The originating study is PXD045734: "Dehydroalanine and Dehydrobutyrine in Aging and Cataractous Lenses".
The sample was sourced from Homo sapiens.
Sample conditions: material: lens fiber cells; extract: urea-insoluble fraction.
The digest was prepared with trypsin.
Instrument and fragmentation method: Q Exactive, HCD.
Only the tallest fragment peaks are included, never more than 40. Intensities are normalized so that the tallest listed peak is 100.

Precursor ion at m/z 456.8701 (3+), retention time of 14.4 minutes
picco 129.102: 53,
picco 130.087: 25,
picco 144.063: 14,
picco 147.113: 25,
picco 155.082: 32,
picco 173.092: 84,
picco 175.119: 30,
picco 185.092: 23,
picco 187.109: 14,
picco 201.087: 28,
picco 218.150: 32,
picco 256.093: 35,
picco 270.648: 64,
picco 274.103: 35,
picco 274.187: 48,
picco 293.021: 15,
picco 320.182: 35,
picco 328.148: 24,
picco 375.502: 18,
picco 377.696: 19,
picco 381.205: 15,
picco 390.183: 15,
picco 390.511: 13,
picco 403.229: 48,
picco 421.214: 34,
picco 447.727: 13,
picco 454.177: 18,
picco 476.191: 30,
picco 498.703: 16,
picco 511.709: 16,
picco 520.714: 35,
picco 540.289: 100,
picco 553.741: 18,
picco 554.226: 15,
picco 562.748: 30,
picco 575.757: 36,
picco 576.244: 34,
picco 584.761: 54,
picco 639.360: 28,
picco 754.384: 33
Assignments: 147.113 -> y1 +K, 218.150 -> y2 +A, 584.761 -> y11++, 201.087 -> b2 +AE, 476.191 -> b9++, 511.709 -> b10++ +A, 129.102 -> y1-H2O, 130.087 -> y1-NH3, 575.757 -> y11-H2O++, 576.244 -> y11-NH3++, 173.092 -> a2
Interpretation: AEPEKTEGAAEAK with a calcium ion in place of two protons (+37.947 Da); the site is not settled
Chance of being right: 40%
Observed mass: 1367.588 Da